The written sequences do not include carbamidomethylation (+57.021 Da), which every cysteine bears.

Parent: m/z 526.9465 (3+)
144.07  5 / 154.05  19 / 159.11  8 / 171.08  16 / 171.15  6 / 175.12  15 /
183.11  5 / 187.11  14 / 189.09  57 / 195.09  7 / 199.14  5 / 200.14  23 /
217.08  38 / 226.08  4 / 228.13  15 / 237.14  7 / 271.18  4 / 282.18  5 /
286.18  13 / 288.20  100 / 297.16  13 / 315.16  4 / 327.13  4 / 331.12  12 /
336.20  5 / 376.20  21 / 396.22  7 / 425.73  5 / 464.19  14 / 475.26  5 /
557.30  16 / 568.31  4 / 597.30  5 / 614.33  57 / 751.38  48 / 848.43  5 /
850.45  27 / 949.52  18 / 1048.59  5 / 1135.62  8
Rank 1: SENLSVVVHGPGDLR [very strong, 99%]
Modifications: none | Chemical formula: C67H111N21O23 | Monoisotopic mass: 1577.8162 Da | Error: +0.9 ppm | Share of listed intensity explained: 88% | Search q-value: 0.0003 | Residues the ladder does not order: S1-E2, P11-D13
Annotated peaks:
175.12  y1 +R
288.20  y2 +L
557.30  y5 +PGD
614.33  y6 +G
751.38  y7 +H
376.20  y7 2+
850.45  y8 +V
425.73  y8 2+
949.52  y9 +V
475.26  y9 2+
1048.59  y10 +V
1135.62  y11 +S
568.31  y11 2+
217.08  b2 +SE
331.12  b3 +N
271.18  y2-NH3
597.30  y6-NH3
189.09  a2
159.11  internal SV-CO
171.15  internal VV-CO
187.11  internal SV
195.09  internal HG
199.14  internal VV
200.14  internal NL-CO
228.13  internal NL
237.14  internal VH
286.18  internal SVV
297.16  internal NLS-H2O
315.16  internal NLS
327.13  internal GPGD
336.20  internal VVH

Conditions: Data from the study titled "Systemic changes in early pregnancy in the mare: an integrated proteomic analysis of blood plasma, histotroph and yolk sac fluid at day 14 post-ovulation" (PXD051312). The sample is from Equus caballus. Plasma lysed in Na2CO3 with inhibitors, sonicated, urea/thiourea denatured, reduced (DTT), alkylated (iodoacetamide), Lys-C/trypsin digested, lipids precipitated with formic acid, desalted; processed in batches of 12; LC-MS/MS on Orbitrap (Exactive Plus / Exploris 480). Cleaved with trypsin. The spectra were recorded with HCD fragmentation.